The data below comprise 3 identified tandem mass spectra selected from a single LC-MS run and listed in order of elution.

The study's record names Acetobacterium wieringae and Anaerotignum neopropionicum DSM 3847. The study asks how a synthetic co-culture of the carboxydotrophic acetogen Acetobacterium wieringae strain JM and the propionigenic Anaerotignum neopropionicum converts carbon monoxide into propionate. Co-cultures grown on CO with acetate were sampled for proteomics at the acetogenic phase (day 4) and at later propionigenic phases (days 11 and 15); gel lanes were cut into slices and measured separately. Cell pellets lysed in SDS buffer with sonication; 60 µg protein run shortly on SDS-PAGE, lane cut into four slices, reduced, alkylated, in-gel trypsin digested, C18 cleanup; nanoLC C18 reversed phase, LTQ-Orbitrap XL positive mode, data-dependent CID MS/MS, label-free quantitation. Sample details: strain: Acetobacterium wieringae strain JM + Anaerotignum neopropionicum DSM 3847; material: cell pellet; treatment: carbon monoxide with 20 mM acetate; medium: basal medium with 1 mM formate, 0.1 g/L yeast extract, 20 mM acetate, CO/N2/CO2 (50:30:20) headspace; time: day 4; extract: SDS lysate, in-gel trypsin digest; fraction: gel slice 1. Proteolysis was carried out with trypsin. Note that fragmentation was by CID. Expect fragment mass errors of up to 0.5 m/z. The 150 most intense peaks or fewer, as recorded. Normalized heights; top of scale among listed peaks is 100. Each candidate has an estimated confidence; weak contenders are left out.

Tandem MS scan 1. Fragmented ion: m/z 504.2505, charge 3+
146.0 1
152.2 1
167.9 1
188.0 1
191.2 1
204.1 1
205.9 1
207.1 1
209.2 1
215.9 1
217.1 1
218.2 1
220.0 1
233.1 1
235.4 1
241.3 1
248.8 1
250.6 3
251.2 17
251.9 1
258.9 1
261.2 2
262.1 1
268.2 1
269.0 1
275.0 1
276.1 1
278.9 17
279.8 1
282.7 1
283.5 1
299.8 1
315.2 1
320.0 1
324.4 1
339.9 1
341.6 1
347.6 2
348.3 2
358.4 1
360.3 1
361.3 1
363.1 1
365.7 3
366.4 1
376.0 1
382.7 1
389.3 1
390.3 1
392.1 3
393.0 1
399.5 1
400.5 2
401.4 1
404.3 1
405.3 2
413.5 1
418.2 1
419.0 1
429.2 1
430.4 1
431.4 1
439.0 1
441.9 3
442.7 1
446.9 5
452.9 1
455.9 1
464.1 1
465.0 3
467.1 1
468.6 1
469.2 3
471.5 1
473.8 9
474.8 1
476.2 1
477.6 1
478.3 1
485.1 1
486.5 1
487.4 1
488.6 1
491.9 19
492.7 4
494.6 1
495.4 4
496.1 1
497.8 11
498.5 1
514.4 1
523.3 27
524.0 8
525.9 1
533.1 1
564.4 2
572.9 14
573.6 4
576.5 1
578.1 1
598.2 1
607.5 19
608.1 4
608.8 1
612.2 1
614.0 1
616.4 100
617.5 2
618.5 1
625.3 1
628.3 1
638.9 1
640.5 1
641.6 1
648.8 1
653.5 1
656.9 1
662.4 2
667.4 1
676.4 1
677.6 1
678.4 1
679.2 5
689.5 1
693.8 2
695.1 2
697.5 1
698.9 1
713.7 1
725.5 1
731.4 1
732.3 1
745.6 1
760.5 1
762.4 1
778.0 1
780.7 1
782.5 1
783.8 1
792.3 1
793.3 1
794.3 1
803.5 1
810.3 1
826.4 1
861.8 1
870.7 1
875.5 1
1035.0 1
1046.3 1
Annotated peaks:
  392.1 y7++
  473.8 y8++ +Y
  523.3 y9++ +V
  572.9 y10++ +V
  616.4 y11++ +S
  278.9 b2 +DY
  465.0 b4 +SV
  446.9 b4-H2O
  497.8 precursor-H2O+++
Putative peptide: DYSVVYTGHVQNK via the M+1 peak 99%
Neutral mass: 1509.730 Da (M+1 peak) | Residues the ladder does not order: D1-Y2, T7-K13

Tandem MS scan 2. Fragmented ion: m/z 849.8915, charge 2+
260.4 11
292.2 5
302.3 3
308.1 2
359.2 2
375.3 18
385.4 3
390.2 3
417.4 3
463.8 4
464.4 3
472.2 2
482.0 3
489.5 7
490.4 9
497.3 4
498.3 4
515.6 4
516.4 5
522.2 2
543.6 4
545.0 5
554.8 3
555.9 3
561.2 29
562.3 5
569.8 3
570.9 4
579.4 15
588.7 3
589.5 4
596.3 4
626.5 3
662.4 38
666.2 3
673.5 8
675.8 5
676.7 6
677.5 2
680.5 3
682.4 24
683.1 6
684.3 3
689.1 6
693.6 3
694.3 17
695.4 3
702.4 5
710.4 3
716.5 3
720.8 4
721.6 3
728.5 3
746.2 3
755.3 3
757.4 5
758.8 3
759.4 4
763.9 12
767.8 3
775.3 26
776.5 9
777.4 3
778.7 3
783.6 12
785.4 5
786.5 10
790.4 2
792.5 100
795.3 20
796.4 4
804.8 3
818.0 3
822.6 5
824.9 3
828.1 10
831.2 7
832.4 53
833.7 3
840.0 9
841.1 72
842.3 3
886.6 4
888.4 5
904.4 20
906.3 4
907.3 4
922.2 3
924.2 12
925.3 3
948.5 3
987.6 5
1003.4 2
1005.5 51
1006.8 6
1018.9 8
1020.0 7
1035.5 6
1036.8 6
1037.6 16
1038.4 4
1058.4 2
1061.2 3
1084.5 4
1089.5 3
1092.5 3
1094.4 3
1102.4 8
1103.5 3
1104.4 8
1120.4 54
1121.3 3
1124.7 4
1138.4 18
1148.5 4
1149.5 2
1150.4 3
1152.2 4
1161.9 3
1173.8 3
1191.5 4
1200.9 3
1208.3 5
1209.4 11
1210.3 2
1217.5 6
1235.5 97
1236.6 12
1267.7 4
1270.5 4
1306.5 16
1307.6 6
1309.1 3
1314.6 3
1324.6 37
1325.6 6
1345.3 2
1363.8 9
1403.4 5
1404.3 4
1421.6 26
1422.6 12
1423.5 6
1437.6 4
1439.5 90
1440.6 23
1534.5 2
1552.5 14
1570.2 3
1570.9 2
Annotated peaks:
  260.4 y2 +LK
  375.3 y3 +D
  490.4 y4 +D
  662.4 y6 +TA
  775.3 y7 +L
  904.4 y8 +E
  1005.5 y9 +T
  1120.4 y10 +D
  1235.5 y11 +D
  1363.8 y12 +K
  682.4 y12++
  763.9 y13++ +Y
  792.5 y14++ +G
  579.4 b5
  694.3 b6 +D
  795.3 b7 +T
  924.2 b8 +E
  1037.6 b9 +L
  1138.4 b10 +T
  1209.4 b11 +A
  1324.6 b12 +D
  1439.5 b13 +D
  1552.5 b14 +L
  472.2 y4-H2O
  757.4 y7-H2O
  1217.5 y11-H2O
  673.5 y12-H2O++
  783.6 y14-H2O++
  906.3 b8-H2O
  907.3 b8-NH3
  1191.5 b11-H2O
  1306.5 b12-H2O
  1421.6 b13-H2O
  308.1 a3
  666.2 a6
  561.2 y5 or b5-H2O
  841.1 precursor-H2O++
  695.4 b6 M+1
  776.5 y7 M+1
  796.4 b7 M+1
  925.3 b8 M+1
  1038.4 b9 M+1
  1210.3 b11 M+1
  1236.6 y11 M+1
  1325.6 b12 M+1
  1440.6 b13 M+1
Putative peptide: N(+0.98)GYKDDTELTADDLK 98%
Neutral mass: 1697.768 Da | Residues the ladder does not order: none

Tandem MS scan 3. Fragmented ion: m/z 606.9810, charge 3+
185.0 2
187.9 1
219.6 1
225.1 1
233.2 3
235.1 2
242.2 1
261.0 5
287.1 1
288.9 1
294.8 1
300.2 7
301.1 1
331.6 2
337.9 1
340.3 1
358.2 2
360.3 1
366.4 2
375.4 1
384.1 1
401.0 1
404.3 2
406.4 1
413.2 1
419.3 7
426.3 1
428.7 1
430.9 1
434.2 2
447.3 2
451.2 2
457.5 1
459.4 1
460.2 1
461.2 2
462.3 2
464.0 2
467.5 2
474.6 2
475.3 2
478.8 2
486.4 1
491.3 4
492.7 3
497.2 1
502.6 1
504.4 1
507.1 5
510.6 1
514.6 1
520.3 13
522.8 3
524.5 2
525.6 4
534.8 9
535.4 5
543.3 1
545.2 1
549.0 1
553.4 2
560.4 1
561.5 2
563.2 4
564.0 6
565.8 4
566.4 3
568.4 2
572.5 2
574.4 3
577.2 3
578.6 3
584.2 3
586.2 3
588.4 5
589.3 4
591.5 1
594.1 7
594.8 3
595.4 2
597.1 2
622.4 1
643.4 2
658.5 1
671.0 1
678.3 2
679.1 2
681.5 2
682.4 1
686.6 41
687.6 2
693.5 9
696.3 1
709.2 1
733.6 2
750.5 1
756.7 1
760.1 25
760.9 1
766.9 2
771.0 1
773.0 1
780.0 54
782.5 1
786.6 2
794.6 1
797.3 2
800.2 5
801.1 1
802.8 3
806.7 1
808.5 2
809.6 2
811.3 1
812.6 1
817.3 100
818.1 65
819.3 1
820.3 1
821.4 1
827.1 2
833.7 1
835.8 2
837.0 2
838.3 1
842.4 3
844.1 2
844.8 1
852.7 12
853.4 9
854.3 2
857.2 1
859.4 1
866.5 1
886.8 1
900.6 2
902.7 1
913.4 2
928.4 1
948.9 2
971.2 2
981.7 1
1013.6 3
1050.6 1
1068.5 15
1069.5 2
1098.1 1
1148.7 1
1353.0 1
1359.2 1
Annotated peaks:
  461.2 y4
  842.4 y7 +YSM
  1068.5 y9 +PE
  534.8 y9++
  584.2 y10++ +V
  686.6 y12++ +FG
  760.1 y13++ +F
  817.3 y14++ +D
  852.7 y15++ +A
  185.0 b2 +LA
  300.2 b3 +D
  574.4 y5-H2O
  1069.5 y9 M+1
Putative peptide: LADFFGVPEYSMSVKK via the M+1 peak 99%
Neutral mass: 1817.921 Da (M+1 peak) | Residues the ladder does not order: F5-G6, P8-E9, Y10-M12, S13-K16